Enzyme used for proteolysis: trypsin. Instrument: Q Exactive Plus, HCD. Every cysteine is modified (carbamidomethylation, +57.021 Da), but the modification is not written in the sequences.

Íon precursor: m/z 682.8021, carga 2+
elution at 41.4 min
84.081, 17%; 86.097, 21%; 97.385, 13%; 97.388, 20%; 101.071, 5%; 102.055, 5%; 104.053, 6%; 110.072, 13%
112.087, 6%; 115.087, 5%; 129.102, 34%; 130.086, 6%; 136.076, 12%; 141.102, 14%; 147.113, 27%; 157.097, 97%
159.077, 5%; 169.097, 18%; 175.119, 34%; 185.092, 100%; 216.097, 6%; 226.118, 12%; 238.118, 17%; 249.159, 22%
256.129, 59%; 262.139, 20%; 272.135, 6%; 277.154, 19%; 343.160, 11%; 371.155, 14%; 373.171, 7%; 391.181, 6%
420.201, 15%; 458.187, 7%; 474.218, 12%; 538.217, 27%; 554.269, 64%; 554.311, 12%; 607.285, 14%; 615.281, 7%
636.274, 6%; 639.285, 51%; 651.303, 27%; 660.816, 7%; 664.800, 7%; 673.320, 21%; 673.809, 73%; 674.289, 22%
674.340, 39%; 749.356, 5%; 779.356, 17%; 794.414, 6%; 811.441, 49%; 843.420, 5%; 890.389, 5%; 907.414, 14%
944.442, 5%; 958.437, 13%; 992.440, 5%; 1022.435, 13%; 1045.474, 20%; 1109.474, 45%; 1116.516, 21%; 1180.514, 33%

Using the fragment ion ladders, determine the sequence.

With m/z 682.8021 and charge 2+, the precursor has a neutral mass of 1363.590 Da.

y ladder as read from the C-terminus, with water plus a proton (19.018) as the base:
y1 147.113: +128.095 = K
y2 262.139: +115.026 = D
y3 391.181: +129.042 = E
y4 538.217: +147.036 = M(+15.99)
y5 651.303: +113.086 = L/I
y6 779.356: +128.053 = Q
y7 907.414: +128.058 = Q
y8 1022.435: +115.021 = D
y9 1109.474: +87.039 = S
y10 1180.514: +71.040 = A
The last y ion falls 184.08 short of MH+, which corresponds to a gap that could be P + S

b ladder from the N-terminus, baseline proton = 1.007:
b2 185.092: +184.085 = a gap that could be P + S
b3 256.129: +71.037 = A
b4 343.160: +87.031 = S
b5 458.187: +115.027 = D

These steps get as far as [gap 184.085]ASDQQLM(ox)EDK, leaving the gaps open. Any L could be I.

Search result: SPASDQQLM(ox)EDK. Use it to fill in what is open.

- SP: calculated 184.085, observed 184.085
The whole peptide comes to 1363.593 Da, against 1363.590 measured.

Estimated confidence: very high, 99%
Annotation: 84.081 K-17 immonium; 86.097 L/I immonium; 101.071 Q immonium; 102.055 E immonium; 104.053 M immonium; 129.102 y1-18; 130.086 y1-17; 141.102 internal PA-28; 147.113 y1; 157.097 a2; 159.077 internal AS; 169.097 internal PA; 185.092 b2; 238.118 b3-18; 256.129 b3; 262.139 y2; 343.160 b4; 371.155 internal PASD; 373.171 y3-18; 391.181 y3; 458.187 b5; 474.218 y4-64; 538.217 y4; 607.285 y11-64^2; 639.285 y11^2; 651.303 y5; 674.289 parent-17^2; 779.356 y6; 843.420 y7-64; 890.389 y7-17; 907.414 y7; 1022.435 y8; 1045.474 y9-64; 1109.474 y9; 1116.516 y10-64; 1180.514 y10
Apparently also in the isolation window: NTRNEISEMNR, 2+, precursor 682.32. Ions: 175.119 y1; 216.097 b2; 420.201 y3; 615.281 b5; 636.274 y5; 749.356 y6; 944.442 b8; 992.440 y8